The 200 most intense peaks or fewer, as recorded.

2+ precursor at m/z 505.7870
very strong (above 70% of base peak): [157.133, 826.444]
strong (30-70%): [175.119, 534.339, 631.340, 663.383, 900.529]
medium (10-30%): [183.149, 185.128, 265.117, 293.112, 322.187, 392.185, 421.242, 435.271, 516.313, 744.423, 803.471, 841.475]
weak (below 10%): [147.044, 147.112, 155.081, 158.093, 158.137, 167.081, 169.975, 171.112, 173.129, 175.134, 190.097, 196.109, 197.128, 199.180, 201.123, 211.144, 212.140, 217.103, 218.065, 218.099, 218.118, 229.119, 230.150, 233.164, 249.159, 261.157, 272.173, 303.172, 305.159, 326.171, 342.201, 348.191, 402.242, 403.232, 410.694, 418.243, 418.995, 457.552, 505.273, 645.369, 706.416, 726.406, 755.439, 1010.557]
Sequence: AIYEVLFR
Certainty: 99%
Modifications: none | Precursor mass error: -0.2 ppm | Share of listed intensity explained: 61% | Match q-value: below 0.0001 | Measured neutral mass: 1009.559 Da | Residues the ladder does not order: A1-I2
Annotated peaks: y6+ (826.444); a2+ (157.133); y4+ (534.339); y5+ (663.383); y1+ (175.119); YE internal (293.112); b2+ (185.128); y3+ (435.271); YE-CO internal (265.117); y2+ (322.187); y2-NH3+ (305.159); y3-NH3+ (418.243); y5-H2O+ (645.369); LF-CO internal (233.164); LF internal (261.157); a2+ isotope (158.137); y1-NH3+ (158.093); EV-CO internal (201.123); EV internal (229.119); EVL internal (342.201); b3+ (348.191)

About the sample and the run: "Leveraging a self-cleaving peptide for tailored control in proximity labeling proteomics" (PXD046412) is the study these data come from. Species sampled: Homo sapiens. The study tests a T2A self-cleaving peptide and a non-cleavable mutant as matched controls for TurboID proximity labeling, so that the protein of interest is present in both experimental and control setups. It is applied to find interactors of the glucocorticoid receptor and the SARS-CoV-2 nucleocapsid and NSP7 proteins in doxycycline-inducible human cells. Sample details: material: cells; extract: streptavidin pull-down of biotinylated proteins. Digestion enzyme: trypsin. Data acquired on Q Exactive HF. The software merged each recognised isotope cluster into one peak at charge 1.